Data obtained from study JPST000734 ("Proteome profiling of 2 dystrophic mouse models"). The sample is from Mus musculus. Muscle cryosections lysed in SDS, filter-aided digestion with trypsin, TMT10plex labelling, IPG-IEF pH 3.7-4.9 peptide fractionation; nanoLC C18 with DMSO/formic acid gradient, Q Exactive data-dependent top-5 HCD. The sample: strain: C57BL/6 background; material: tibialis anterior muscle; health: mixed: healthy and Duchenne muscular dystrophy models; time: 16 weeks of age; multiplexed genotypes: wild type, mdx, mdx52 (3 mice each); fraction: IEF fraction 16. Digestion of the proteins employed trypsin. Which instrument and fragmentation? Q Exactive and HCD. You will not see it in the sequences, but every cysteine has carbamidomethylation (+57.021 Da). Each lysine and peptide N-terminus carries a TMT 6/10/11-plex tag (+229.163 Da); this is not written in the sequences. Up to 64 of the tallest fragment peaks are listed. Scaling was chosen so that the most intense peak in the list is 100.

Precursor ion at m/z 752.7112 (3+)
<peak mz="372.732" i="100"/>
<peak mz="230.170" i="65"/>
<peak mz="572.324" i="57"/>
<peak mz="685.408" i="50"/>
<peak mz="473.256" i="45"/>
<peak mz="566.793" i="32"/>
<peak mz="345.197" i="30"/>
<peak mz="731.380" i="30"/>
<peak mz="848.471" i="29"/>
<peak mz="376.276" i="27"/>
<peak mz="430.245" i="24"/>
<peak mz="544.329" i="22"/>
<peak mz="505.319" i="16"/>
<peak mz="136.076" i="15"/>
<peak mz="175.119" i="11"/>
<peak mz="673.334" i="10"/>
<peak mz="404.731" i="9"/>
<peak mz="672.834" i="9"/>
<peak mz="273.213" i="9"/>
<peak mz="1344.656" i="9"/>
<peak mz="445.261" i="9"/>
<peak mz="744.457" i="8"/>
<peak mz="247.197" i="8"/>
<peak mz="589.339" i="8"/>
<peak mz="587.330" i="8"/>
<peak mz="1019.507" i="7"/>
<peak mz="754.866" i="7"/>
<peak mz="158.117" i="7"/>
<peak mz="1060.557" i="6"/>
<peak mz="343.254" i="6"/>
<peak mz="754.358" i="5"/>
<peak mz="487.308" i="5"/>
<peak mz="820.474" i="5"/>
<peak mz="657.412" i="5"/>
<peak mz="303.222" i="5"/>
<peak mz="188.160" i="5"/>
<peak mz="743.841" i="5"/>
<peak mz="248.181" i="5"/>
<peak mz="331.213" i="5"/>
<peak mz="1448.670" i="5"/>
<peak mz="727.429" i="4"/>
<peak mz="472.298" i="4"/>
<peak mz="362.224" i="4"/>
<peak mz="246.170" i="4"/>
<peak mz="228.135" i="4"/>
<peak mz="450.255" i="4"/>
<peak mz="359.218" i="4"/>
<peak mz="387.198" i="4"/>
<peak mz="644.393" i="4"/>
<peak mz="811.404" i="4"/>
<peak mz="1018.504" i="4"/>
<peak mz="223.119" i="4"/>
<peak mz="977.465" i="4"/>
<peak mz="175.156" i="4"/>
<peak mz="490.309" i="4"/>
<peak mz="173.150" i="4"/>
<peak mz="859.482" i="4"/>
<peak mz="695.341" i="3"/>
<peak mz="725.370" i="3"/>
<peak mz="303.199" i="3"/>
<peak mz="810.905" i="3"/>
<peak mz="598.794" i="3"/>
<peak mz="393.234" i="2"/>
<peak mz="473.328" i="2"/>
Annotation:
  376.276 y1
  505.319 y2
  331.213 y3^2+
  404.731 y4^2+
  598.794 y8^2+
  345.197 b1
  473.256 b2
  572.324 b3
  685.408 b4
  848.471 b5
  1060.557 b7
  1448.670 b11
  487.308 y2-18
  644.393 y3-17
  744.457 y4-64
  372.732 y4-64^2+
  859.482 y5-64
  566.793 y8-64^2+
  1344.656 y10-64
  445.261 a2
  544.329 a3
  657.412 a4
  820.474 a5
  731.380 parent-64^3+
  228.135 QV internal
  136.076 Imm-Y
  230.170 intact tag
Peptide: DQVIYPDSADDM(ox)REK, probability 99%
Molecular formula: C90[13C]8H156N22[15N]2O34S
Calculated mass: 2255.1146 Da
Mass error: -1.2 ppm
Intensity explained: 74%
Bonds covered: 10 of 14
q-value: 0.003
Protein match: ATP-binding cassette sub-family D member 2 (Abcd2, Q61285)
Position in protein: 560-574